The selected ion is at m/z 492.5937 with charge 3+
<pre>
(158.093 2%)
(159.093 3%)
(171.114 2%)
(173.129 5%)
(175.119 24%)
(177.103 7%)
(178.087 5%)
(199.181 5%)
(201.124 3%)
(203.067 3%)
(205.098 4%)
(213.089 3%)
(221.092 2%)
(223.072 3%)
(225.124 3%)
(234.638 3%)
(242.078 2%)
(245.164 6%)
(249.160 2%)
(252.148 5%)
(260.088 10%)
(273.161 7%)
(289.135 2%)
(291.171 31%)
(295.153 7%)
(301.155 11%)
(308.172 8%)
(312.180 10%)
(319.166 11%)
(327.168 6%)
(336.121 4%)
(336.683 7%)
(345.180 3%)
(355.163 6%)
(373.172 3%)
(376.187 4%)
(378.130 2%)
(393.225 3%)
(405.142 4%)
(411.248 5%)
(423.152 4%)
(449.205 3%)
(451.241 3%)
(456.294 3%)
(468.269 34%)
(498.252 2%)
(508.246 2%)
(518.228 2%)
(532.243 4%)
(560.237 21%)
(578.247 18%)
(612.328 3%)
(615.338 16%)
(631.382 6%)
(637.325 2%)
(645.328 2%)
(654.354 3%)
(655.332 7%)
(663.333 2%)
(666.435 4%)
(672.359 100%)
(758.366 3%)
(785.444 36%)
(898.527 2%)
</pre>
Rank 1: [+42.0106]-LYGDSIIGFGVHR
Confidence: highly likely
Mods: acetylation on the N-terminus
Chemical formula: C68H102N18O19
Cleavages seen: 10 of 12
Protein match: Carboxylic ester hydrolase (100141431, B0FGV8)
Labelled peaks:
<pre>
(158.093 2%) "y1-NH3"
(159.093 3%) "?"
(171.114 2%) "internal-IG"
(173.129 5%) "internal-SI-CO"
(175.119 24%) "y1"
(177.103 7%) "internal-GF-CO"
(178.087 5%) "?"
(199.181 5%) "?"
(201.124 3%) "internal-SI"
(203.067 3%) "internal-DS"
(205.098 4%) "internal-GF"
(213.089 3%) "?"
(221.092 2%) "internal-YG"
(223.072 3%) "?"
(225.124 3%) "?"
(234.638 3%) "y4++"
(242.078 2%) "internal-GDS-H2O"
(245.164 6%) "?"
(249.160 2%) "?"
(252.148 5%) "?"
(260.088 10%) "internal-GDS"
(273.161 7%) "?"
(289.135 2%) "?"
(291.171 31%) "a2"
(295.153 7%) "y2-NH3"
(301.155 11%) "b2-H2O"
(308.172 8%) "y5++"
(312.180 10%) "y2"
(319.166 11%) "b2"
(327.168 6%) "?"
(336.121 4%) "internal-YGD"
(336.683 7%) "y6++"
(345.180 3%) "?"
(355.163 6%) "?"
(373.172 3%) "internal-GDSI"
(376.187 4%) "b3"
(378.130 2%) "?"
(393.225 3%) "y7++"
(405.142 4%) "?"
(411.248 5%) "y3"
(423.152 4%) "internal-YGDS"
(449.205 3%) "?"
(451.241 3%) "y4-NH3"
(456.294 3%) "?"
(468.269 34%) "y4"
(498.252 2%) "?"
(508.246 2%) "?"
(518.228 2%) "?"
(532.243 4%) "?"
(560.237 21%) "b5-H2O"
(578.247 18%) "b5"
(612.328 3%) "?"
(615.338 16%) "y5"
(631.382 6%) "?"
(637.325 2%) "?"
(645.328 2%) "?"
(654.354 3%) "?"
(655.332 7%) "y6-NH3"
(663.333 2%) "?"
(666.435 4%) "?"
(672.359 100%) "y6"
(758.366 3%) "?"
(785.444 36%) "y7"
(898.527 2%) "y8"
</pre>

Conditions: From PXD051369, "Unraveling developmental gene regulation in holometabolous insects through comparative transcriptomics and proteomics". The sample was sourced from Bombyx mori. The sample: material: whole animal; time: pupa, day 3 post-pupation; stage: pupa. For digestion, trypsin was used. Acquired on Orbitrap Exploris 480 with HCD.